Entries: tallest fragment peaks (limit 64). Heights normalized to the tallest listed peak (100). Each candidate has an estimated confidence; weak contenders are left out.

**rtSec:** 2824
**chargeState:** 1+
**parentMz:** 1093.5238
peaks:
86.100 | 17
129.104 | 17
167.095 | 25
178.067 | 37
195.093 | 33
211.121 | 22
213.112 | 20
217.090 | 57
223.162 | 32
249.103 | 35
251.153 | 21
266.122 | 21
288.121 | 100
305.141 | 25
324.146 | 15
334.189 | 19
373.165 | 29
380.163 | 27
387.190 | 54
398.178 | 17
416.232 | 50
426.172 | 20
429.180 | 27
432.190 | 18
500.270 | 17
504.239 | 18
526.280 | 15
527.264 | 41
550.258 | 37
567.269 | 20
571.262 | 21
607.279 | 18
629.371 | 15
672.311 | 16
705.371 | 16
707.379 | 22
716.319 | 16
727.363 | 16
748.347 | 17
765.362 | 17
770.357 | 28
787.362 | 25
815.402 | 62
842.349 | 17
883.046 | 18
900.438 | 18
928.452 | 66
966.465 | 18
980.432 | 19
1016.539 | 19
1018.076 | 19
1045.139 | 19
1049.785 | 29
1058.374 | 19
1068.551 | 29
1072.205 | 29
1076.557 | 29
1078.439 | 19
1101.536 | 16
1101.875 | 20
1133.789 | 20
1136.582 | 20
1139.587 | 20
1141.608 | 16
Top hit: SEAVYQHLF
Confidence: strong, 90%
Modified residues: none
Elemental formula: C51H72N12O15
Calculated monoisotopic mass: 1092.5240 Da
Share of listed intensity explained: 22%
Backbone bonds with an ion: 5 of 8
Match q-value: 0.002
Protein: AP-5 complex subunit zeta-1 (AP5Z1, O43299)
Location: 385-393
Residues whose order the peaks leave open: S1-A3, H7-L8
What each peak is: b3 at 288.121; b4 at 387.190; y3 at 416.232; y4-18 at 526.280; y4-17 at 527.264; b5 at 550.258; b8 at 928.452

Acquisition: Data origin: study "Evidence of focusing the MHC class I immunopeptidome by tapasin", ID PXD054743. Species: Homo sapiens. The sample: strain: LCL 721.220; material: B-lymphoblast cell line; genotype: HLA-B*44:05 with tapasin; extract: MHC class I immunoaffinity purified peptides, acid eluted; fraction: 2. These are peptides measured without any protease digest. The spectra were recorded on TripleTOF 5600.